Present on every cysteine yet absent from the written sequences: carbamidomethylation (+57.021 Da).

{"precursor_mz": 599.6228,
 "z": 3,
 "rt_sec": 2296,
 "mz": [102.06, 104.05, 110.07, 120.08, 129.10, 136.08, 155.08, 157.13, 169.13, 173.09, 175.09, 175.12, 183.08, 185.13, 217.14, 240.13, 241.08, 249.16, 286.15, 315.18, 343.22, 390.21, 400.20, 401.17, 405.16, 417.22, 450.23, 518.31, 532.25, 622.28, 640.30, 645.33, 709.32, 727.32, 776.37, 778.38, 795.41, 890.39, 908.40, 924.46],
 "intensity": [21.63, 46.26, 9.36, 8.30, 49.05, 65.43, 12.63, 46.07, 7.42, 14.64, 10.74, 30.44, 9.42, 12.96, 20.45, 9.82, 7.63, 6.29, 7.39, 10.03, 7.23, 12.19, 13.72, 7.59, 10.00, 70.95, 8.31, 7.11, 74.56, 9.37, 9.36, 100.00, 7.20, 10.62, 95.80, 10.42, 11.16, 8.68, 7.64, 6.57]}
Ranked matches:
1. EAEEKASYIMLDNQR (0.90)
Formula: C75H121N21O28S; Precursor error: +3.1 ppm; Explained intensity: 67%; Backbone bonds with an ion: 6 of 14; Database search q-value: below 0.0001; Measured neutral mass: 1795.847 Da; Order not shown by the fragments: E1-Y8, N13-Q14
Peak labels: 645.33 is y5, 776.37 is y6, 532.25 is y4, 417.22 is y3, 136.08 is imm Y, 104.05 is imm M, 175.12 is y1, 102.06 is a1, 173.09 is a2, 400.20 is y3-NH3, 727.32 is b7-H2O, 183.08 is b2-H2O, 640.30 is b6-H2O, 890.39 is b8-H2O, 450.23 is internal-KASY, 908.40 is b8, 286.15 is y2-NH3

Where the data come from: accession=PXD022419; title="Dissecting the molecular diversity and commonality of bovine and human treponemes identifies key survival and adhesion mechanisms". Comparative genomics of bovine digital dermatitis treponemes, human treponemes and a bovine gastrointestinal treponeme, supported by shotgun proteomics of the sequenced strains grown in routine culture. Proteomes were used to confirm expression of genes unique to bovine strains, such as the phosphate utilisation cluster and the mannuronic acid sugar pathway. Recorded for this sample: material: cell pellet. Protease: trypsin. Mass spectrometer: Q Exactive.